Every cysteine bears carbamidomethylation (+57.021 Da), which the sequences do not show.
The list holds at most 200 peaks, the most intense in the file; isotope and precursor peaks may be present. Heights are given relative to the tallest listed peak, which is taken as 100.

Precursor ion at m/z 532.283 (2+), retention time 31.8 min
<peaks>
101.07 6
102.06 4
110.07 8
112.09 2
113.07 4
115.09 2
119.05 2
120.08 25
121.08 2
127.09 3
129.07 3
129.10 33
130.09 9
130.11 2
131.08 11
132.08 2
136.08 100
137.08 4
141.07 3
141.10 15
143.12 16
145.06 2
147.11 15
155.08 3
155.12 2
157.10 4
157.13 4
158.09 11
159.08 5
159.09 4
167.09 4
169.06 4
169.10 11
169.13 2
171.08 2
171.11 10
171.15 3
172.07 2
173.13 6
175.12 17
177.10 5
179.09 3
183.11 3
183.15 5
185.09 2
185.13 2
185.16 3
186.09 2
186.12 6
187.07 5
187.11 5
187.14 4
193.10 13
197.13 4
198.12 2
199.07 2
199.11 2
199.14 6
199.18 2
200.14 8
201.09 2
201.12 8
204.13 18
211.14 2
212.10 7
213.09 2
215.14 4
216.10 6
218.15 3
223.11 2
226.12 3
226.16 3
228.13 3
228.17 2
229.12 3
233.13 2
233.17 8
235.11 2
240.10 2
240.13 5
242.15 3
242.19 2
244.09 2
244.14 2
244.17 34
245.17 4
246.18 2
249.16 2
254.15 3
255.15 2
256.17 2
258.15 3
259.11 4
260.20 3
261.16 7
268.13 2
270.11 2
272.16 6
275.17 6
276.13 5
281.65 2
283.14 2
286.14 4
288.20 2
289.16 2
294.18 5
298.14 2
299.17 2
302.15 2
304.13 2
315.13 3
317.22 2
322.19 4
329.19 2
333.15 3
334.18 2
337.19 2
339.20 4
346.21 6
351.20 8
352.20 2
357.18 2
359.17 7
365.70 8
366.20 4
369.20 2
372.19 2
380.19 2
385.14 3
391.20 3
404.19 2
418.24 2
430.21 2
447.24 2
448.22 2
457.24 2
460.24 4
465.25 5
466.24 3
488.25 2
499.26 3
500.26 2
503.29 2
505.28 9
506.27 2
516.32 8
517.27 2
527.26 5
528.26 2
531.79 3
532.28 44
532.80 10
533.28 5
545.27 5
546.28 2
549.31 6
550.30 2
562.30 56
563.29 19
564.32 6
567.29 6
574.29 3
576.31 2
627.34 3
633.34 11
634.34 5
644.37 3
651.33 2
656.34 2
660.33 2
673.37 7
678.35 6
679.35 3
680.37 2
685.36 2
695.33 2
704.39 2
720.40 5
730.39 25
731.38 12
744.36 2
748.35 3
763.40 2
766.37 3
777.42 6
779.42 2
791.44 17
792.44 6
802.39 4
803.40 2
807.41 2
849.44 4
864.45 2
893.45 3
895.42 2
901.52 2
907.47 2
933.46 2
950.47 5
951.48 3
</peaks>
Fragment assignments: none
Sequence: none found

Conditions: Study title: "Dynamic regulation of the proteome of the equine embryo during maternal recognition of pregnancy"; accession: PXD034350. This one is from Equus caballus. The study examines how the proteome and transcriptome of the equine embryo change during maternal recognition of pregnancy. Embryos were collected by uterine flushing from mares on days 10 to 13 after ovulation, and proteins were compared mainly between small (≤5 mm) and large (≥7 mm) embryos. Embryo samples concentrated on 10K Amicon filters, short SDS-PAGE, in-gel reduction, alkylation, LysC and trypsin digestion; nano-LC on a 50 cm C18 EasySpray column coupled to a Q Exactive HF-X, data-dependent acquisition, MaxQuant analysis. Conditions of this sample: material: embryo (conceptus). Proteolysis: trypsin. How were the ions fragmented? By HCD.